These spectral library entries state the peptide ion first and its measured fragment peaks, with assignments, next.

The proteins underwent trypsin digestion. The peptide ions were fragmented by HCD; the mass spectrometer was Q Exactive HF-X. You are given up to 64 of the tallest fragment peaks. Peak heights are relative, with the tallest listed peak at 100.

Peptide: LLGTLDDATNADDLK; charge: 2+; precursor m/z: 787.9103
120.08	6	?
129.10	9	y1-H2O
130.09	6	y1-NH3
136.08	62	?
143.12	16	?
147.11	16	y1
159.08	12	int. GT
171.12	10	?
187.15	7	int. TL-CO
199.18	100	a2
215.14	7	int. TL
227.18	50	b2
229.12	6	int. LD
245.08	8	?
249.16	6	?
251.13	7	?
254.15	19	int. LGT-H2O
260.20	21	y2
262.14	7	?
272.16	12	int. LGT
284.20	16	b3
300.93	8	?
309.18	12	?
340.23	6	?
357.26	9	a4
367.24	20	b4-H2O
375.23	10	y3
385.25	17	b4
387.19	7	int. GTLD
392.19	6	?
393.19	6	?
432.25	13	?
470.34	6	?
480.32	6	b5-H2O
490.26	10	y4
547.28	6	?
561.30	9	y5
636.31	9	?
662.31	10	?
665.82	12	y13-H2O^2
675.34	16	y6
722.36	7	y14-H2O^2
731.37	6	y14^2
775.39	5	?
776.39	28	y7
778.90	8	precursor-H2O^2
847.43	23	y8
862.42	5	?
863.43	7	?
919.45	15	?
920.45	17	?
962.45	30	y9
1020.49	10	?
1021.50	11	?
1062.50	16	?
1063.50	21	?
1077.48	63	y10
1175.58	10	?
1176.59	20	?
1184.55	6	?
1190.57	34	y11
1291.61	10	y12
1330.64	7	y13-H2O
1348.64	52	y13
ID confidence: 99%

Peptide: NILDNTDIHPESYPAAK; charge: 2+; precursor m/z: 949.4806
105.49	7	?
129.10	16	y1-H2O
130.09	7	y1-NH3
147.11	18	y1
155.12	6	?
183.12	8	?
200.14	98	a2
218.15	22	y2
228.14	75	b2
240.14	6	int. PAA
275.17	7	?
289.19	5	y3
300.94	12	?
341.22	21	b3
346.21	8	?
386.25	69	y4
456.25	8	b4
475.26	6	?
549.31	11	y5
559.24	11	?
570.29	5	b5
584.29	12	?
636.35	13	y6
671.34	6	b6
721.86	18	y13^2
765.38	6	y7
769.35	6	b7-NH3
777.41	9	?
777.91	10	?
779.38	14	y14^2
786.37	14	b7
809.39	6	?
826.91	6	y15-H2O^2
827.41	7	y15-NH3^2
834.41	6	?
835.92	44	y15^2
862.44	100	y8
882.43	10	b8-NH3
897.45	5	?
897.95	6	?
899.47	8	b8
931.46	9	?
932.46	11	?
940.48	13	precursor-H2O^2
940.97	33	precursor-NH3^2
957.60	10	?
981.48	9	y9-H2O
999.50	45	y9
1008.53	7	a9
1019.49	8	b9-NH3
1036.52	33	b9
1112.58	19	y10
1227.62	14	y11
1249.64	4	?
1262.61	5	b11
1285.58	4	?
1328.67	8	y12
1349.64	4	b12
1442.72	13	y13
1443.71	6	?
1494.70	7	b13-H2O
1512.71	9	b13
1557.74	24	y14
1670.82	14	y15
ID confidence: 99%

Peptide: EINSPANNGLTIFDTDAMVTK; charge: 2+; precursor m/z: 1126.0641
129.10	14	y1-H2O
133.09	73	?
147.11	23	y1
169.10	10	int. PA
173.13	10	int. VT-CO
177.11	17	?
186.13	32	?
197.13	14	?
201.13	15	int. VT
202.08	20	int. NS
214.12	16	?
215.14	31	a2
225.13	15	b2-H2O
230.15	10	y2-H2O
243.14	17	b2
248.16	60	y2
283.14	25	int. PAN
300.94	12	?
339.17	28	b3-H2O
343.17	19	?
347.23	36	y3
357.18	19	b3
370.18	10	int. NSPA
397.19	13	int. PANN
408.19	19	?
426.20	26	b4-H2O
444.21	22	b4
469.25	13	?
478.28	23	y4
549.31	28	y5
567.30	9	int. PANNGL
594.29	12	b6-H2O
664.34	16	y6
708.34	10	b7-H2O
765.39	31	y7
823.37	11	b8-NH3
863.37	10	?
880.41	41	y8
895.95	29	y17-NH3^2
902.52	14	?
904.46	62	y17^2
948.47	18	?
1027.49	100	y9
1133.53	10	?
1134.03	16	?
1140.57	38	y10
1142.55	13	?
1143.04	17	?
1143.54	29	?
1241.62	71	y11
1251.66	33	?
1252.65	21	?
1311.61	13	?
1316.74	17	?
1354.70	14	y12
1411.73	41	y13
1438.71	11	?
1439.70	29	?
1440.70	31	?
1525.78	20	y14
1526.77	15	?
1639.83	13	y15
1640.81	11	?
1807.91	17	y17
ID confidence: 99%